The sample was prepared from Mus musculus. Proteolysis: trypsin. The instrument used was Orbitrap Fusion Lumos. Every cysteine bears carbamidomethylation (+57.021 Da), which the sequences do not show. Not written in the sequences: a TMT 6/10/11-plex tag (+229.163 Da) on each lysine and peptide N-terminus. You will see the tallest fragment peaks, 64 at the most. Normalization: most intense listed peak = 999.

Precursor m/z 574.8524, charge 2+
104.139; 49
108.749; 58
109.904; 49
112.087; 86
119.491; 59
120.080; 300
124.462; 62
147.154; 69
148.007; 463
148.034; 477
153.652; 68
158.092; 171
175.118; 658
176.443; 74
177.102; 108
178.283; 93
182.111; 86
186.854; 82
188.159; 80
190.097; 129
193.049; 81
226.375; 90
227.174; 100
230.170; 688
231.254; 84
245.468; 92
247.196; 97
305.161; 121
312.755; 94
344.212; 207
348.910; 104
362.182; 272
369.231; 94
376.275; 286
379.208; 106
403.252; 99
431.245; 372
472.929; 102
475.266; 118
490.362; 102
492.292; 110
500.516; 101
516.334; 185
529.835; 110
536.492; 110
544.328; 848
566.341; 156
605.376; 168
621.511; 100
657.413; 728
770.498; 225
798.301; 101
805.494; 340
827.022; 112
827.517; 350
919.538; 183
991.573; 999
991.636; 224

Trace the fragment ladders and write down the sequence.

The precursor sits at m/z 574.8524 with charge 2+, so the neutral mass is 1147.690 Da.

Stepping through the y ions from the C-terminus, beginning from water plus a proton (19.018):
y1 175.118: +156.100 = R
y3 379.208: +204.090 = maybe F + G; order not shown
y4 492.292: +113.084 = L/I
y5 605.376: +113.084 = L/I
y7 805.494: +200.118 = maybe L/I + S, or T + V; order not shown
From: last y ion; to: whole peptide (MH+); difference: 343.20 = N with the terminal +229.16

b series, read from the N-terminus, starting from a proton (1.007):
b1 344.212: +343.205 = N with the terminal +229.16
b2 431.245: +87.033 = S
b3 544.328: +113.083 = L/I
b4 657.413: +113.085 = L/I
b5 770.498: +113.085 = L/I
b6 827.517: +57.019 = G
Delta mass, final b ion to full peptide (MH+ minus water): 303.17 = maybe F + R; order not shown

Given the precursor mass, the b ion at 827.517 and the y ion at 175.118 break bonds that are 147.07 apart: F

With a calculated mass of 1147.692 Da, NSLILGFR is the matched peptide. The mass differences alone cannot distinguish L from I.

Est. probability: 0.99
Peak identities:
ion	m/z
y1	175.118
y3	379.208
y4	492.292
y5	605.376
y7	805.494
y7++	403.252
b1	344.212
b2	431.245
b3	544.328
b4	657.413
b5	770.498
b6	827.517
y1-NH3	158.092
y2-NH3	305.161
y3-NH3	362.182
y4-NH3	475.266
a3	516.334
precursor-NH3++	566.341
LI internal	227.174
R-NH3 immonium	112.087
F immonium	120.080
cleaved tag	230.170